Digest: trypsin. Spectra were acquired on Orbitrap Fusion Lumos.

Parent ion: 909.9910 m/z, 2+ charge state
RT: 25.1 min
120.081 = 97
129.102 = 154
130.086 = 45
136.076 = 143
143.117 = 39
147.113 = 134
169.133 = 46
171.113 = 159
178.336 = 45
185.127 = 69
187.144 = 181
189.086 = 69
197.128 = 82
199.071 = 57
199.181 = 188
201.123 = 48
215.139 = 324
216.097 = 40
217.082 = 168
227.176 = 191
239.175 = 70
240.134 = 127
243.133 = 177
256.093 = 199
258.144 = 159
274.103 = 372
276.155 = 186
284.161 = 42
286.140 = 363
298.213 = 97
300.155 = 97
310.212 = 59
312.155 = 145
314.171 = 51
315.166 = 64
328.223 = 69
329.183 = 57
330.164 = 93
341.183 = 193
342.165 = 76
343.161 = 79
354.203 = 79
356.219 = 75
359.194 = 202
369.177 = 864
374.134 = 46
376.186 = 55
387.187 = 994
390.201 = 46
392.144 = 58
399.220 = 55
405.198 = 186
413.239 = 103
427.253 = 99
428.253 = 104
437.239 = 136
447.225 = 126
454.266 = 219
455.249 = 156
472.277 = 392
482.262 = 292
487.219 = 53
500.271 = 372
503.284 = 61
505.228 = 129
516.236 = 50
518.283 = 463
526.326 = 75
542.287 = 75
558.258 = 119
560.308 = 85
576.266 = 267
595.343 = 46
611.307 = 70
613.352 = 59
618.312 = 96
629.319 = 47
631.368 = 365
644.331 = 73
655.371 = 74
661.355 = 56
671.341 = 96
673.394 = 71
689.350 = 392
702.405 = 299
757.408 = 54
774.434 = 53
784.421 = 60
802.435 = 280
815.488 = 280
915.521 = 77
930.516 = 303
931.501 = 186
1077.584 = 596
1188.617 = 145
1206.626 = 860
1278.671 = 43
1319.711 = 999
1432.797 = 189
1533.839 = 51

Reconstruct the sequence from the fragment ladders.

The precursor is at m/z 909.9910, its charge is 2+, and its neutral mass is 1817.967 Da.

With water plus a proton (19.018) as the starting point, the y ladder from the C-terminus reads:
y1 147.113: +128.095 = K
y2 276.155: +129.042 = E
y3 405.198: +129.043 = E
y4 518.283: +113.085 = L/I
y5 631.368: +113.085 = L/I
y6 702.405: +71.037 = A
y7 815.488: +113.083 = L/I
y8 930.516: +115.028 = D
y9 1077.584: +147.068 = F
y10 1206.626: +129.042 = E
y11 1319.711: +113.085 = L/I
y12 1432.797: +113.086 = L/I
y13 1533.839: +101.042 = T
Step from the last y ion to MH+: 285.14 = a gap that could be E + R, or V + W

b series from the N-terminal end, starting value H+ (1.007):
b2 171.113: +170.106 = a gap that could be A + V, or G + L/I
b3 286.140: +115.027 = D
b4 387.187: +101.047 = T
b5 500.271: +113.084 = L/I
b6 613.352: +113.081 = L/I
b 1188.617: +575.265 = a stretch of undetermined residues

That gives {170.106}DTLLEFDLALLEEK; these steps do not settle the rest. Leu and Ile weigh the same, so both are written L.

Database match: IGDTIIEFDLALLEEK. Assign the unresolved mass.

170.106: IG, 170.106 by calculation
Total: 1817.966 Da calculated, 1817.967 Da from the precursor.

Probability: 99%
Assigned peaks: 120.081 -> Imm-F | 129.102 -> y1-H2O | 130.086 -> y1-NH3 | 143.117 -> a2 | 147.113 -> y1 | 171.113 -> b2 | 185.127 -> int LA | 187.144 -> int TI-CO | 189.086 -> int DT-CO | 197.128 -> int TI-H2O | 199.071 -> int DT-H2O | 199.181 -> int II-CO | 215.139 -> int TI | 217.082 -> int DT | 227.176 -> int II | 243.133 -> int IE | 256.093 -> int GDT-H2O | 258.144 -> a3 | 274.103 -> int GDT | 276.155 -> y2 | 286.140 -> b3 | 298.213 -> int LAL | 300.155 -> int DLA | 310.212 -> int TII-H2O | 312.155 -> int DTI-H2O | 328.223 -> int TII | 330.164 -> int DTI | 356.219 -> int IIE | 359.194 -> a4 | 369.177 -> b4-H2O | 374.134 -> int EFD-H2O | 376.186 -> int FDL | 387.187 -> b4 | 390.201 -> int IEF | 392.144 -> int EFD | 405.198 -> y3 | 413.239 -> int DLAL | 427.253 -> int ALLE | 447.225 -> int FDLA | 472.277 -> a5 | 482.262 -> b5-H2O | 500.271 -> b5 | 503.284 -> int IIEF | 505.228 -> int IEFD | 518.283 -> y4 | 595.343 -> b6-H2O | 613.352 -> b6 | 631.368 -> y5 | 702.405 -> y6 | 815.488 -> y7 | 930.516 -> y8 | 1077.584 -> y9 | 1188.617 -> b11 | 1206.626 -> y10 | 1319.711 -> y11 | 1432.797 -> y12 | 1533.839 -> y13